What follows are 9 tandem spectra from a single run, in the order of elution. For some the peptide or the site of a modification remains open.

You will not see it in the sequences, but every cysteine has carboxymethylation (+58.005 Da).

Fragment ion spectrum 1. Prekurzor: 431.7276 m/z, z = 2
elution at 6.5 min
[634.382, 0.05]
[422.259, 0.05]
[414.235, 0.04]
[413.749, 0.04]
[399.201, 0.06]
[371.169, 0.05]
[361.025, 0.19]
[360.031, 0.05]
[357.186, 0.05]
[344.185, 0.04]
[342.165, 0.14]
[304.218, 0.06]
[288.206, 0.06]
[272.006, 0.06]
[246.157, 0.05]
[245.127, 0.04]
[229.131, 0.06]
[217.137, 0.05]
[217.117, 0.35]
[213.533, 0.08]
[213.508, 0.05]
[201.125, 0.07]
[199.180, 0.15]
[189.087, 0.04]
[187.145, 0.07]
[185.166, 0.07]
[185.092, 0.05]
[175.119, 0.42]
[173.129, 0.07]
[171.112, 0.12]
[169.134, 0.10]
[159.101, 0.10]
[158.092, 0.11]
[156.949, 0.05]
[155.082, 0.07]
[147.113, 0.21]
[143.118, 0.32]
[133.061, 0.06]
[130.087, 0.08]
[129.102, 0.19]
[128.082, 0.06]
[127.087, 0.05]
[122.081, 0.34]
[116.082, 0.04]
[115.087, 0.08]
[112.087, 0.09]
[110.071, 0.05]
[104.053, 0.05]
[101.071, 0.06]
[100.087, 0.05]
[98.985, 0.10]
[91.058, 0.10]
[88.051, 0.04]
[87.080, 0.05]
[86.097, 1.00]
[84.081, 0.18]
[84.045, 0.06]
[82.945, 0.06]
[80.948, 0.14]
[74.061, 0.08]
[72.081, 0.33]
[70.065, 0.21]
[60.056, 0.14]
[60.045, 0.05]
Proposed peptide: unknown

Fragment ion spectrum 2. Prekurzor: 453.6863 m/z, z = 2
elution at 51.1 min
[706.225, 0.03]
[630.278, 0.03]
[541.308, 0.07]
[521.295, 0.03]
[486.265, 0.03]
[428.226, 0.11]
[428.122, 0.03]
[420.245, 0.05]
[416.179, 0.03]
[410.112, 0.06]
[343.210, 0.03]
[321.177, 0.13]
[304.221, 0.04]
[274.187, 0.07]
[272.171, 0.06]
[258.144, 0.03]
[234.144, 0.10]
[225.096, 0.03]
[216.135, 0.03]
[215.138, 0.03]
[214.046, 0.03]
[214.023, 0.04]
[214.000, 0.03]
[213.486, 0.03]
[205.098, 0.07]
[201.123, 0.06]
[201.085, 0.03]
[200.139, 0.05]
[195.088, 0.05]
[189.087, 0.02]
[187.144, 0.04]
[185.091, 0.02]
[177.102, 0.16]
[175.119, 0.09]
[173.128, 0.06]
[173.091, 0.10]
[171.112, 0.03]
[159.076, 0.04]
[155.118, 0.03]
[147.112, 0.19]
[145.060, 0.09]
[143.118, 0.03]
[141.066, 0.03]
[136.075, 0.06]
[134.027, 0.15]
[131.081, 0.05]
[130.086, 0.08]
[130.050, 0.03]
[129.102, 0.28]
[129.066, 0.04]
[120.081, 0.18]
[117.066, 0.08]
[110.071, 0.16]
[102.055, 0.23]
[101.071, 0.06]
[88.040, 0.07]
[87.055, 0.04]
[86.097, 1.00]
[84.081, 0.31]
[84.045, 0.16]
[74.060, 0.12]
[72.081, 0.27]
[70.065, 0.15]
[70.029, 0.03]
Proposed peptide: not identified

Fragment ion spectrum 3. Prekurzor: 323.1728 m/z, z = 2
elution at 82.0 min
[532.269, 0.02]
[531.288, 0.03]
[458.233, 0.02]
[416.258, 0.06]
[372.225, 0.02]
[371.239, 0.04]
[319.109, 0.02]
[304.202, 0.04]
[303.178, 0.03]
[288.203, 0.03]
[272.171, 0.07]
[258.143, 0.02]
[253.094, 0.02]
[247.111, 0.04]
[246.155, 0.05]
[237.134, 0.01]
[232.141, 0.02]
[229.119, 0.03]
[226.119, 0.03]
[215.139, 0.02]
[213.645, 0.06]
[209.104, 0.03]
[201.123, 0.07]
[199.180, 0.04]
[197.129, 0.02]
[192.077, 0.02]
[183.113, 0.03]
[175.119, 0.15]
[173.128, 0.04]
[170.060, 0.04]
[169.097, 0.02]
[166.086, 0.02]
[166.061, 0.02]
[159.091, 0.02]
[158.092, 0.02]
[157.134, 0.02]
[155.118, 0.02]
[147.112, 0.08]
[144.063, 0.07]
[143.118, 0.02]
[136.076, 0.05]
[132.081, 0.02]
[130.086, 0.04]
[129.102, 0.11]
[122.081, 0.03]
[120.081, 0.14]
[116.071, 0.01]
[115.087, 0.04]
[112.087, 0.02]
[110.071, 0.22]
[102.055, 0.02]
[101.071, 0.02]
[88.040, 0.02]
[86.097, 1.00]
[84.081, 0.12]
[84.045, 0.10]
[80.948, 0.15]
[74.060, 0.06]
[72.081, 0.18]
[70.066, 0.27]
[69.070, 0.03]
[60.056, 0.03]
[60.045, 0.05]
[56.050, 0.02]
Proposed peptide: no peptide assigned

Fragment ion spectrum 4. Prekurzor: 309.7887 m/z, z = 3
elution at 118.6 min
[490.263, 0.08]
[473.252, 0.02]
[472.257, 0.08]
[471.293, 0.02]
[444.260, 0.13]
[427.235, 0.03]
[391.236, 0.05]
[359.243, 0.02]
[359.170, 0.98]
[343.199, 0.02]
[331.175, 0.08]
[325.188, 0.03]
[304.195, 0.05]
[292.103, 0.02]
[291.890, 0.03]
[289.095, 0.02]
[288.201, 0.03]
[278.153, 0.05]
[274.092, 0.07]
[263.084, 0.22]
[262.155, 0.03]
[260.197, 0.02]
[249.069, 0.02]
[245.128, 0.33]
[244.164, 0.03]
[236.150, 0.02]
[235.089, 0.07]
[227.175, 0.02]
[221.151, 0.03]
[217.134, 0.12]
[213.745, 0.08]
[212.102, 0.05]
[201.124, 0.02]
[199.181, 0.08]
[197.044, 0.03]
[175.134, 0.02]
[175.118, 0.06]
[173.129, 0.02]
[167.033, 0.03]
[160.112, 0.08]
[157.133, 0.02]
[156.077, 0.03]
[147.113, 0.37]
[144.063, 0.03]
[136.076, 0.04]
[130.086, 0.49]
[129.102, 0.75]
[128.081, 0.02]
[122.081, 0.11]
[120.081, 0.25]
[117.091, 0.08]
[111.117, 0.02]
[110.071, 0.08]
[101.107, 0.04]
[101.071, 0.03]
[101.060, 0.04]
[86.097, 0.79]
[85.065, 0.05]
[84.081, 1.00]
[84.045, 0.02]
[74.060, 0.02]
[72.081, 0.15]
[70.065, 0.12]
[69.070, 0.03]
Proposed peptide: none found

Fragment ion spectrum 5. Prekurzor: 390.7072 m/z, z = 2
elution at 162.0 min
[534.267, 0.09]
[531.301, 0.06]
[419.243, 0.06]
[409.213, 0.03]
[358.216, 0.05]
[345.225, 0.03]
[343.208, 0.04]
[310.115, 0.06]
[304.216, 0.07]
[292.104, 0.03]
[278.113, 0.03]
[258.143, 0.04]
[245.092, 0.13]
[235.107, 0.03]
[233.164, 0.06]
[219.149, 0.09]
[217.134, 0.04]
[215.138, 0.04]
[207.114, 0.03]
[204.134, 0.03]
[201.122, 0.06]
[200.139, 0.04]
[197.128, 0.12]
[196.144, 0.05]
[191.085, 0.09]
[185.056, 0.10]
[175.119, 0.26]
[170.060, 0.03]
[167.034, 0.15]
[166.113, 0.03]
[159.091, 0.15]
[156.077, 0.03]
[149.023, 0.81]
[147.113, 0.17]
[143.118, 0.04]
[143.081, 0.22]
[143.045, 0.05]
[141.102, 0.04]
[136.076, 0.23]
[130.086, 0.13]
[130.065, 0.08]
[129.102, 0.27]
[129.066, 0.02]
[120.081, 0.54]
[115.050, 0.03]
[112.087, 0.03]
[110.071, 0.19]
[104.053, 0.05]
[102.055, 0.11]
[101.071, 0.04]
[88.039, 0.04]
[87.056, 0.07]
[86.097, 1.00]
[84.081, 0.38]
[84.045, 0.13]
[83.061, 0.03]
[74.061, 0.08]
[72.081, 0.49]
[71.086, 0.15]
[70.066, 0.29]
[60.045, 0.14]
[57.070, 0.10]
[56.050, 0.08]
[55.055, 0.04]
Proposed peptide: unassigned

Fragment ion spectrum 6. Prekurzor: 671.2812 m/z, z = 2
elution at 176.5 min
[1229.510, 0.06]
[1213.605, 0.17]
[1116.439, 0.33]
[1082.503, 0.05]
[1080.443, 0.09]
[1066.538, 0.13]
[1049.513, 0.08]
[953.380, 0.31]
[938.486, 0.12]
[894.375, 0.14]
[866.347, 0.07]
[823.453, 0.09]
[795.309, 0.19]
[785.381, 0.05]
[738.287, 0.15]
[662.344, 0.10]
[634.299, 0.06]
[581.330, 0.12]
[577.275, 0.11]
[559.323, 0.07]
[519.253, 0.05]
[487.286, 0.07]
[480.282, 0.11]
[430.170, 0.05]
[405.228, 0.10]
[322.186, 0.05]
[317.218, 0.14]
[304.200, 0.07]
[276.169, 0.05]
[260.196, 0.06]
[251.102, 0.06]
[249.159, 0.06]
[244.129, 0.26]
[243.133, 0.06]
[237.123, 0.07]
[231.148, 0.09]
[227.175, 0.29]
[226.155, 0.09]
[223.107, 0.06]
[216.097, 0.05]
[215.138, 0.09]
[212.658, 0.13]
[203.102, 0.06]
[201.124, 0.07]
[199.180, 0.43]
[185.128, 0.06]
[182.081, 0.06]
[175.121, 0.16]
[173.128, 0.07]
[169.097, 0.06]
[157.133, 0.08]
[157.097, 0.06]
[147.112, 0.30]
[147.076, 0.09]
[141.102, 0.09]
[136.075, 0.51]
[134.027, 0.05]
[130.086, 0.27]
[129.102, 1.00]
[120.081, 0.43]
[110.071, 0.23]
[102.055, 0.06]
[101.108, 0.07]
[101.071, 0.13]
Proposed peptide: GGFGEVCACQVR [high]
Bond coverage: 5 of 11
Assignments:
120.08  immonium F
795.31  y6
175.12  y1
894.38  y7
101.07  immonium Q
1080.44  y9
634.30  y5
102.06  immonium E
430.17  b5-H2O
Probably mixed in: ILYSQCGDVMR (2+, m/z 671.81): b2 227.18, y3 405.23, y5 577.28, y6 738.29, y7 866.35, y8 953.38, y9 1116.44

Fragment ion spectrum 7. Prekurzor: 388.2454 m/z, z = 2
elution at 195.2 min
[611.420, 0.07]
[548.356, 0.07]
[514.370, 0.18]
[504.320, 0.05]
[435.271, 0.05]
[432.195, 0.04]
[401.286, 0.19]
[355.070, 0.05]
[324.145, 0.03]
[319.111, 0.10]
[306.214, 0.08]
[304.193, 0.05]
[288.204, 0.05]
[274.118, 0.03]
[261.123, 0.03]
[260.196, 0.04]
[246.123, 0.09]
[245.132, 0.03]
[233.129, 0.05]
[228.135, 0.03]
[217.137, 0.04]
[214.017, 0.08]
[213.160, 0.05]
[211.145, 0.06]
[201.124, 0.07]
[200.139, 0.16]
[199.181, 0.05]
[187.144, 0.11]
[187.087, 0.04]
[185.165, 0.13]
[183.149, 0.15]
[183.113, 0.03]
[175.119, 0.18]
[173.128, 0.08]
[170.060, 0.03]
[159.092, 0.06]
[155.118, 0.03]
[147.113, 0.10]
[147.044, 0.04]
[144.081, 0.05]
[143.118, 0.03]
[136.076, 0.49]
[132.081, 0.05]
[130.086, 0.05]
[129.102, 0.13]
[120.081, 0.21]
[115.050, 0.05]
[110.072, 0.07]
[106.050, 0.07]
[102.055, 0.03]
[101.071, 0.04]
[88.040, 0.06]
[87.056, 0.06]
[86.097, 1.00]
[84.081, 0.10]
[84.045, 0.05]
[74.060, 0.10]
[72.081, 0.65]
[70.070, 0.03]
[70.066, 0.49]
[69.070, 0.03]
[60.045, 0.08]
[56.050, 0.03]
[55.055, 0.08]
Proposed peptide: none found

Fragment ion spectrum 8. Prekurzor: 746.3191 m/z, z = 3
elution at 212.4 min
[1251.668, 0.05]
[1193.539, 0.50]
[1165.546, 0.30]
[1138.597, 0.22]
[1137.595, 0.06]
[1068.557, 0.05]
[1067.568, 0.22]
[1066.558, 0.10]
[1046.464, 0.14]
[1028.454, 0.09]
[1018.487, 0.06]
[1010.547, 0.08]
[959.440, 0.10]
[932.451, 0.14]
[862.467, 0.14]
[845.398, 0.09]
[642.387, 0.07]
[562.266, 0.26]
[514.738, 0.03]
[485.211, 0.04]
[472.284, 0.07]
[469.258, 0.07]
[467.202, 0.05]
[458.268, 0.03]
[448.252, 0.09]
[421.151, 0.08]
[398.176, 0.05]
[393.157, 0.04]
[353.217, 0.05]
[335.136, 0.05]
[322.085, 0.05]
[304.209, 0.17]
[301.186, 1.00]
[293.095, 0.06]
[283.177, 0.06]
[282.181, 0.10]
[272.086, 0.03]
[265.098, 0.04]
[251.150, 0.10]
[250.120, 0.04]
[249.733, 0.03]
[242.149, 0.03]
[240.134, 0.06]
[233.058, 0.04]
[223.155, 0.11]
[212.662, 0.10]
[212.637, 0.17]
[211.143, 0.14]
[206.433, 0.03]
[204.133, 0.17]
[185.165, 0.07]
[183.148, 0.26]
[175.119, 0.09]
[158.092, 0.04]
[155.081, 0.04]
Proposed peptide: no reliable match

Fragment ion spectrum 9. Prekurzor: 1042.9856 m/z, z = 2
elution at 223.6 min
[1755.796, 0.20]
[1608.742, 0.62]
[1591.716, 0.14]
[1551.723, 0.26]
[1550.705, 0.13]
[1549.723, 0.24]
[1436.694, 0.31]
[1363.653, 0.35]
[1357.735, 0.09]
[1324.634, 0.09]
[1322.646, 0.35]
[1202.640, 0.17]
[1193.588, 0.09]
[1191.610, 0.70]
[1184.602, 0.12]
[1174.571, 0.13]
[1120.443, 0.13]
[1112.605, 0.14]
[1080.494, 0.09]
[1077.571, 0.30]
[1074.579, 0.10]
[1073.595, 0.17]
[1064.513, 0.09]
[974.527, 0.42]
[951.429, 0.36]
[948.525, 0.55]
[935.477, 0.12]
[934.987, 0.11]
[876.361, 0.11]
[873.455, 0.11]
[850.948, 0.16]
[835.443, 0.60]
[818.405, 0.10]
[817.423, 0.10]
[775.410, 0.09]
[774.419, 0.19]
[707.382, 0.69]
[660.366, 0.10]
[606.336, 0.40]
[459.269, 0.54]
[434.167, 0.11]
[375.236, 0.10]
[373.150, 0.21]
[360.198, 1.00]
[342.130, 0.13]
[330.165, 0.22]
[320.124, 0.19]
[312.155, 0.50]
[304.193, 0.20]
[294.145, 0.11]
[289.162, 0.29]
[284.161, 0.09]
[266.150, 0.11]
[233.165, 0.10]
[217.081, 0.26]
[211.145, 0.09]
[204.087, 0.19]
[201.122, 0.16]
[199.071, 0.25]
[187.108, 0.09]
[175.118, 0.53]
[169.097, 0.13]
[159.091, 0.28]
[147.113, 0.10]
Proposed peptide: ESIFGDNMNELQTFVANR [very high]
Bond coverage: 16 of 17
Assignments:
360.20  y3
1191.61  y10
707.38  y6
1608.74  y14
835.44  y7
948.53  y8
459.27  y4
175.12  y1
312.16  b3-H2O
606.34  y5
1322.65  y11
1436.69  y12
1077.57  y9
289.16  y2
1551.72  y13
217.08  b2
199.07  b2-H2O
330.17  b3
1755.80  y15
320.12  internal FGD
201.12  internal SI
1591.72  y14-NH3
1174.57  y10-NH3
434.17  internal FGDN
876.36  b8-H2O
817.42  y7-H2O

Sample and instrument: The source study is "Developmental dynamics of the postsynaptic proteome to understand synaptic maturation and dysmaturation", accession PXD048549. The study covers Callithrix jacchus and Mus musculus. The study tracks how the protein composition of the postsynaptic density changes during brain development in mice (2 to 12 weeks) and common marmosets (0 to 24 months) using label-free proteomics of purified postsynaptic density fractions. This dataset holds a single marmoset brain run, so it supports no within-dataset comparison. Postsynaptic density purified by differential and sucrose gradient centrifugation; reduction, carboxymethylation, desalting, trypsin digestion; nano-LC C18 250 min gradient on Q Exactive HF-X, positive mode, top-10 data-dependent acquisition, label-free quantification. Experimental condition: health: normal; time: adult; extract: postsynaptic density fraction. Peptides were generated by digestion with trypsin. The spectra come from Q Exactive HF-X, and fragmentation was by HCD.